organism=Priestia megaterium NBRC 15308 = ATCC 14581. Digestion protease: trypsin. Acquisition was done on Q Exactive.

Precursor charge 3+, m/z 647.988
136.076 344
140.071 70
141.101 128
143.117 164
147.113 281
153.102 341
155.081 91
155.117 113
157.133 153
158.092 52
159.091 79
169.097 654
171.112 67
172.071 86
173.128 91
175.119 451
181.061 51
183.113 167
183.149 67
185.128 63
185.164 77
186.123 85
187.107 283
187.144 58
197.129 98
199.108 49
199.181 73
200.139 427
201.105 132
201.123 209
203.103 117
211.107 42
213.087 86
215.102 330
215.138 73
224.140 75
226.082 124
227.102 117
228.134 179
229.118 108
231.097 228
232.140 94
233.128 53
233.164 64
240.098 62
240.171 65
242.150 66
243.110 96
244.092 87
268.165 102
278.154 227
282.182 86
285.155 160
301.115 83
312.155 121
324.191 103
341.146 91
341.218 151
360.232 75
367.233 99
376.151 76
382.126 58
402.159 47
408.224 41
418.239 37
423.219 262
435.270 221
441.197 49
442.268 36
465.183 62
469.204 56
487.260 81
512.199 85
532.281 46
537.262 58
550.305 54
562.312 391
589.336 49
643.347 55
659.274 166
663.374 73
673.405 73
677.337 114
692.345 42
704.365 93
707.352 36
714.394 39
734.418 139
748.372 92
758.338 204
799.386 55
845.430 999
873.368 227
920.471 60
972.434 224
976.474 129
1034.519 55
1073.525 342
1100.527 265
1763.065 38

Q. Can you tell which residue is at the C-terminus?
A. K, that is, lysine.

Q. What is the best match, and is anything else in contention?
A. {"VDLTENGIKVDVFCMMK": "high, 99%"}

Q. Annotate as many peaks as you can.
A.
  147.113 y1+
  187.107 a2+
  215.102 b2+
  278.154 y2+
  512.199 y4+
  659.274 y5+
  758.338 y6+
  873.368 y7+
  972.434 y8+
  1100.527 y9+

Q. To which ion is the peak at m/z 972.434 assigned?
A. Peak m/z 972.434 -> y8+: the last 8 residues (VDVFCMMK), charge 1+.

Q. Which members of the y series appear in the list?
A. y1, y2, y4, y5, y6, y7, y8 and y9.

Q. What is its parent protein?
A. Asp23 family protein (BG04_1377, A0A0B6AAN8), residues 66 to 82.

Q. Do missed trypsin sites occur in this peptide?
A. 1, namely after K9.